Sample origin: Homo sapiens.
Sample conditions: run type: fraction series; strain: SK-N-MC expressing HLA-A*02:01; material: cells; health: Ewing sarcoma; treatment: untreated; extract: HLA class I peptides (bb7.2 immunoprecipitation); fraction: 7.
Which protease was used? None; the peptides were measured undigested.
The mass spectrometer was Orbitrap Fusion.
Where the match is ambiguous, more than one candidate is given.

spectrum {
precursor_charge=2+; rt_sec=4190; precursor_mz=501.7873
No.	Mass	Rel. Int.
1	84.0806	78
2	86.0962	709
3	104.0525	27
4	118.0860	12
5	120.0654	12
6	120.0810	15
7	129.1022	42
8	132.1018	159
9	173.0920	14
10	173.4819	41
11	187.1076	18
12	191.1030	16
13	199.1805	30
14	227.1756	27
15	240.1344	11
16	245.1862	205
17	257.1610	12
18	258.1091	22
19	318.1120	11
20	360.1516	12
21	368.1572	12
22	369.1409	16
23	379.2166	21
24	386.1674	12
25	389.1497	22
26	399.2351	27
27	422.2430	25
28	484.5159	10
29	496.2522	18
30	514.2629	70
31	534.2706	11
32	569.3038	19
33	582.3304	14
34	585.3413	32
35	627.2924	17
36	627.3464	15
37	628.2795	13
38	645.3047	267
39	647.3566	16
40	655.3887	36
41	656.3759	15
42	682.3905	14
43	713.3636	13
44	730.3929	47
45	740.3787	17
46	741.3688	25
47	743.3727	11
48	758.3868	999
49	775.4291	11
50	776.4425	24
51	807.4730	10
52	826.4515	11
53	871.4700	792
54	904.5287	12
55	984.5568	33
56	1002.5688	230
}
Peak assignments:
imm K-NH3: 84.0806
imm L/I: 86.0962
imm M: 104.0525
y_1: 132.1018
y_2-H2O: 227.1756
b_2-NH3: 240.1344
y_2: 245.1862
b_2: 257.1610
int(AAD): 258.1091
int(ADM): 318.1120
int(QAAD): 386.1674
int(AADM): 389.1497
b_4: 399.2351
b_5-H2O: 496.2522
b_5: 514.2629
b_6-H2O: 627.2924
b_6-NH3: 628.2795
b_6: 645.3047
a_7: 730.3929
b_7-H2O: 740.3787
b_7: 758.3868
b_8: 871.4700
precursor: 1002.5688
What it could be:
  KQAADMILL 99%
PTMs: none | Error: +2.1 ppm | Bonds covered: 6 of 8 | Observed mass: 1001.560 Da | Order not fixed by the main ion series: K1-Q2